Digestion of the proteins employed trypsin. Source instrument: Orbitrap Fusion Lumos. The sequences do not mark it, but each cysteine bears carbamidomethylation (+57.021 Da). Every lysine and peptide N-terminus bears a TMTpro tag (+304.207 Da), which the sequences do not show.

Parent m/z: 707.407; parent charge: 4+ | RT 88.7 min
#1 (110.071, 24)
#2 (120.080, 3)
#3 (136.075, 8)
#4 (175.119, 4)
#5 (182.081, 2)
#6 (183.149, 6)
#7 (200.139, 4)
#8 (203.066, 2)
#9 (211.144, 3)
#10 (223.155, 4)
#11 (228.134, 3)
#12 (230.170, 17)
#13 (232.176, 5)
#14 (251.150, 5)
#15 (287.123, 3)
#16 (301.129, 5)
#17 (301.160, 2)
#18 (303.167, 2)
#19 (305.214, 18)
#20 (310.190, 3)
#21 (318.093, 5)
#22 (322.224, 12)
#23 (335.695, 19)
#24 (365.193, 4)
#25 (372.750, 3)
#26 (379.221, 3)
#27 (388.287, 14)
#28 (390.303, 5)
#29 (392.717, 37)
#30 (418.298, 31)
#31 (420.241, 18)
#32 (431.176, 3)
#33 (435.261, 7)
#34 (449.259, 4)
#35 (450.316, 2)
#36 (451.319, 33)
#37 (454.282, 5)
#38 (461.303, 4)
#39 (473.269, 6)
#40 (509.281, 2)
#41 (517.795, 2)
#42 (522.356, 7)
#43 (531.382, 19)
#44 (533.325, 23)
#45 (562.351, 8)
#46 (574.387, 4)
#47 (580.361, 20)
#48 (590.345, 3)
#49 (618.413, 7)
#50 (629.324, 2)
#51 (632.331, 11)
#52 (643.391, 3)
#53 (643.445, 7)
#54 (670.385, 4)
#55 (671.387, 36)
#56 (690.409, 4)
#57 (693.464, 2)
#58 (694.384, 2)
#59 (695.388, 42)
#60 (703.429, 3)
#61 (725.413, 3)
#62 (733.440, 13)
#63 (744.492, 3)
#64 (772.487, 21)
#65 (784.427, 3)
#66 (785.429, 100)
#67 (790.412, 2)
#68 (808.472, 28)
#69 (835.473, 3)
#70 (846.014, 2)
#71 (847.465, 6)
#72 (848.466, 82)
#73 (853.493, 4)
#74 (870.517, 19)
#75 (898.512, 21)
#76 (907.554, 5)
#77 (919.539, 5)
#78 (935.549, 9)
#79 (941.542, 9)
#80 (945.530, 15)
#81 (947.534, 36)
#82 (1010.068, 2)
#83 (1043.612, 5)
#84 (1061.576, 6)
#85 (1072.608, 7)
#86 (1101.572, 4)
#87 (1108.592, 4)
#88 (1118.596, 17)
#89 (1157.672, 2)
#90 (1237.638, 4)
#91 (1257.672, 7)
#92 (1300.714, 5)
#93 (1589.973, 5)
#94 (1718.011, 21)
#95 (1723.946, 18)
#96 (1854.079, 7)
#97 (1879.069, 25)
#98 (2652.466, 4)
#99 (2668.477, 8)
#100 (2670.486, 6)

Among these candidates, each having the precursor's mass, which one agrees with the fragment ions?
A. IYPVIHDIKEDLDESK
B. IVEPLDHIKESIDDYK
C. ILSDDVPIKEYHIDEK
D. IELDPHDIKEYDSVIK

C

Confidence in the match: 99%
Fragment annotation: 451.32 (y1) | 580.36 (y2) | 695.39 (y3) | 808.47 (y4) | 945.53 (y5) | 473.27 (y5++) | 1108.59 (y6) | 1237.64 (y7) | 835.47 (y8++) | 418.30 (b1) | 531.38 (b2) | 618.41 (b3) | 733.44 (b4) | 848.47 (b5) | 947.53 (b6) | 1157.67 (b8) | 1589.97 (b9) | 941.54 (b11++) | 1010.07 (b12++) | 562.35 (y2-H2O) | 390.30 (a1) | 919.54 (a6) | 318.09 (internal SDD) | 431.18 (internal LSDD) | 643.45 (internal PIK) | 725.41 (internal KEY) | 772.49 (internal PIKE) | 935.55 (internal PIKEY) | 1072.61 (internal PIKEYH) | 110.07 (Imm-H) | 136.08 (Imm-Y) | 305.21 (cleaved tag)